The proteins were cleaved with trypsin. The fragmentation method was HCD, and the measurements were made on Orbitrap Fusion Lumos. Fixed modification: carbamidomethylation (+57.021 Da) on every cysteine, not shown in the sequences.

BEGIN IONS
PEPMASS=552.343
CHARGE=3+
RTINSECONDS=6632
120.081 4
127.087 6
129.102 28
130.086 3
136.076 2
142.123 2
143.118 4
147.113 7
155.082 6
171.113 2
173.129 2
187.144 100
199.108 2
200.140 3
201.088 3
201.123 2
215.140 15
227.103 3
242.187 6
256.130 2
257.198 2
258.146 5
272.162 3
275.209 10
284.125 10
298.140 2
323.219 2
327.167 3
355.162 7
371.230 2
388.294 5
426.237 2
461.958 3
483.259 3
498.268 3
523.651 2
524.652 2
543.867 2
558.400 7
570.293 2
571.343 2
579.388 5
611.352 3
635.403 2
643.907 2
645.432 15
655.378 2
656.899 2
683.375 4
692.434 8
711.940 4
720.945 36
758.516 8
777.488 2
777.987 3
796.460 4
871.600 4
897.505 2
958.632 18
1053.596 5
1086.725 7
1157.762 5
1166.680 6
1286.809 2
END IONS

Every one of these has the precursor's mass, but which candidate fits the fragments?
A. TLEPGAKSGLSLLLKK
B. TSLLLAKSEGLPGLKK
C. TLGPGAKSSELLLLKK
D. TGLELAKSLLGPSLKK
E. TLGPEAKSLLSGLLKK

E: TLGPEAKSLLSGLLKK. b and y ions matched to peaks: 12 for A, 4 for B, 11 for C, 6 for D and 21 for E.

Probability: 99%
Matched peaks:
127.09 → int GP-CO
129.10 → y1-H2O
130.09 → y1-NH3
143.12 → int LG-CO
147.11 → y1
155.08 → int GP
171.11 → int LG
173.13 → int SL-CO
187.14 → a2
199.11 → int PE-CO
200.14 → int AK
201.09 → int EA
201.12 → int SL
215.14 → b2
227.10 → int PE
242.19 → int LK
257.20 → y2-H2O
258.15 → int LSG
272.16 → b3
275.21 → y2
284.13 → int GPE
298.14 → int PEA
323.22 → y6^2
355.16 → int GPEA
371.23 → int LLSG
388.29 → y3
426.24 → int PEAK
461.96 → y13^3
543.87 → y10^2
558.40 → y5
579.39 → y11^2
643.91 → y12^2
645.43 → y6
692.43 → y13^2
711.94 → y14-H2O^2
720.95 → y14^2
758.52 → y7
777.49 → y15^2
777.99 → y15^2 13C
871.60 → y8
897.51 → b9
958.63 → y9
1086.73 → y10
1157.76 → y11
1286.81 → y12